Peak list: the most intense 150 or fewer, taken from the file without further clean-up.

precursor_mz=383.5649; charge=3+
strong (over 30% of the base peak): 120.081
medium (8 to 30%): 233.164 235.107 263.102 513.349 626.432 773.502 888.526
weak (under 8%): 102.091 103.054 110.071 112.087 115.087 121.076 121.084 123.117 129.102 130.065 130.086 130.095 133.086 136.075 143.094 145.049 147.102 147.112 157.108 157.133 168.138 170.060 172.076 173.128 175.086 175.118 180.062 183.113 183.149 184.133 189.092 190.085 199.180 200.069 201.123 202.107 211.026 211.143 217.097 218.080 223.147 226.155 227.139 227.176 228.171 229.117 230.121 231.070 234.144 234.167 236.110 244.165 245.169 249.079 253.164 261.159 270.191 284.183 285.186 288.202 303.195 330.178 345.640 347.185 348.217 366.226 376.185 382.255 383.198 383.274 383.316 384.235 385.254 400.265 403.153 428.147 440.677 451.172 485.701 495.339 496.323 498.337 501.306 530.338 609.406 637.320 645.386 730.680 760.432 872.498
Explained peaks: 112.087 Imm-R-NH3, 120.081 Imm-F, 121.084 Imm-F M+1, 129.102 y1-H2O, 130.086 y1-NH3, 147.112 y1, 199.180 int. IL-CO, 201.123 int. ID-CO, 226.155 y2-H2O, 227.139 y2-NH3, 227.176 int. IL, 229.117 int. ID, 230.121 int. ID M+1, 233.164 a2, 234.167 a2 M+1, 235.107 int. DF-CO, 236.110 int. DF-CO M+1, 244.165 y2, 245.169 y2 M+1, 261.159 b2, 263.102 int. DF, 270.191 int. LR, 376.185 b3, 382.255 y3-H2O, 383.274 int. ILR, 400.265 y3, 495.339 y4-H2O, 496.323 y4-NH3, 501.306 y8^2, 513.349 y4, 609.406 y5-NH3, 626.432 y5, 773.502 y6, 888.526 y7
Interpretation: FIDFILRPK - confident
Monoisotopic mass: 1147.6754 Da
Mass error: -2.2 ppm
Intensity explained: 80%
Bond coverage: 8 of 8

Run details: Proteins were digested with trypsin. Acquisition instrument: Q Exactive. Peaks come from MaxQuant's processed lists, in which most multiply charged fragments are given as 1+.